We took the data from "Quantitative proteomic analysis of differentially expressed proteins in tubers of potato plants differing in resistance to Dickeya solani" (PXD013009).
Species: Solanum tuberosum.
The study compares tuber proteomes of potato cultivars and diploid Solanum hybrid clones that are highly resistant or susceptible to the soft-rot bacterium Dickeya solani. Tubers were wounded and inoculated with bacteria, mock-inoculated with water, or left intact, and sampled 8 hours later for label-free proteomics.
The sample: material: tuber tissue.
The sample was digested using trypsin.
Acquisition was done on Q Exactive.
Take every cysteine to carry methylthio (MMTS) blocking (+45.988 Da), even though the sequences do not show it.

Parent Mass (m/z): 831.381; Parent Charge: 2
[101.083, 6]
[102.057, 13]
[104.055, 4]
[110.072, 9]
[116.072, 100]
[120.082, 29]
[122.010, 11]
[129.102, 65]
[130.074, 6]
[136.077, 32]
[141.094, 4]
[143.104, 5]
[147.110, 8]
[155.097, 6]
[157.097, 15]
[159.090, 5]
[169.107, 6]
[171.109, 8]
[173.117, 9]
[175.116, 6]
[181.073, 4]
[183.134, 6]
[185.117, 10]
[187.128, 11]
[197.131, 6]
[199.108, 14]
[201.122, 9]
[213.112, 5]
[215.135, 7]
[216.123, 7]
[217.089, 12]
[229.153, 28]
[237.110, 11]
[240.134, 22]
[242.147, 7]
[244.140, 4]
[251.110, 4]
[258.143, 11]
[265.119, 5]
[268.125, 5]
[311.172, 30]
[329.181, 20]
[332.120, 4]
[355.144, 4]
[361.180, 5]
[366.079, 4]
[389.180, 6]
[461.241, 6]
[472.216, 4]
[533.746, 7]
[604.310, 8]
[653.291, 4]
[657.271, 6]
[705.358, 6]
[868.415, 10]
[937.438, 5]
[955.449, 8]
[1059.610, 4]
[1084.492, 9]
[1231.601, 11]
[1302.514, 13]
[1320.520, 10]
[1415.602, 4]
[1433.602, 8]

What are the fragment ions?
{"116.072": "y1", "229.153": "y2", "604.310": "b6", "705.358": "b7", "868.415": "b8", "955.449": "b9", "1084.492": "b10", "1320.520": "b12", "1433.602": "b13", "199.108": "b2-NH3", "937.438": "b9-H2O", "533.746": "b10-H2O²⁺", "1302.514": "b12-H2O", "1415.602": "b13-H2O", "366.079": "internal SEC", "389.180": "internal PSGF", "653.291": "internal PSGFTY", "120.082": "F immonium", "136.077": "Y immonium"}

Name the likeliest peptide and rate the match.
KSPSGFTYSECSLLP, 99%

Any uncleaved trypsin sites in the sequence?
1 (after K1).